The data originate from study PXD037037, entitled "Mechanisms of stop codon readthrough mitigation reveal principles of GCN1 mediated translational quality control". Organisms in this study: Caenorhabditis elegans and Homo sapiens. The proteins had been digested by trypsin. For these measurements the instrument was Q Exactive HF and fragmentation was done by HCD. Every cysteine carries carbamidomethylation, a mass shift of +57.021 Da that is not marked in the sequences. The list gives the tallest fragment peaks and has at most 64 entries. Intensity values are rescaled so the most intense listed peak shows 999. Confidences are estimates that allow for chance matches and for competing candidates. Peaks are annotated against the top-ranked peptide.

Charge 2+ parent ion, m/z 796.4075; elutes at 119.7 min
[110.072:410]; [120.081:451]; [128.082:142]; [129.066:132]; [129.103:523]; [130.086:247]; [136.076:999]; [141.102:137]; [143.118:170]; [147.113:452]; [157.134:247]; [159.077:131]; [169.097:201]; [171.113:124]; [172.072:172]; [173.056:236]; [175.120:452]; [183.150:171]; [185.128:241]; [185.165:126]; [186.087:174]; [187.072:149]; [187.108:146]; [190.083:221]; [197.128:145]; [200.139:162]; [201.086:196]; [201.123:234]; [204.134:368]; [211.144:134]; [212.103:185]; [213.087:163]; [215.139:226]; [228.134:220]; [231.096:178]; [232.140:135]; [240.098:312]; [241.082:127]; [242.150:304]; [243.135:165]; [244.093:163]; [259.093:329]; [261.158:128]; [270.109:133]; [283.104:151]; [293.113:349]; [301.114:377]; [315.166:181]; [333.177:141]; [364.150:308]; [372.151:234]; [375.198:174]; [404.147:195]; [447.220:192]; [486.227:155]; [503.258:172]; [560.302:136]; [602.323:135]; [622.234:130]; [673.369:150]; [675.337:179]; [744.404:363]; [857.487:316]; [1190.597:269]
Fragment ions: [(136.076, "Y immonium"), (129.103, "y1-H2O+"), (147.113, "y1+"), (744.404, "y7+"), (259.093, "b2+"), (857.487, "y8+"), (364.150, "internal-YEA"), (242.150, "internal-AAV"), (130.086, "y1-NH3+"), (404.147, "b3-H2O+"), (231.096, "a2+"), (375.198, "y3+"), (503.258, "y4+"), (486.227, "y4-NH3+"), (673.369, "y6+"), (602.323, "y5+"), (622.234, "b5+"), (261.158, "y2+"), (241.082, "b2-H2O+")]
Candidates, best first:
* EEYEAIIAAVQNNK, 0.99
PTMs: none
Chemical formula: C69H110N18O25
Monoisotopic mass: 1590.7890 Da
Explained intensity: 36%
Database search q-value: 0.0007
Source protein: Ubiquitin-fold modifier-conjugating enzyme 1 (ufc-1, Q03598)
Protein's organism: Caenorhabditis elegans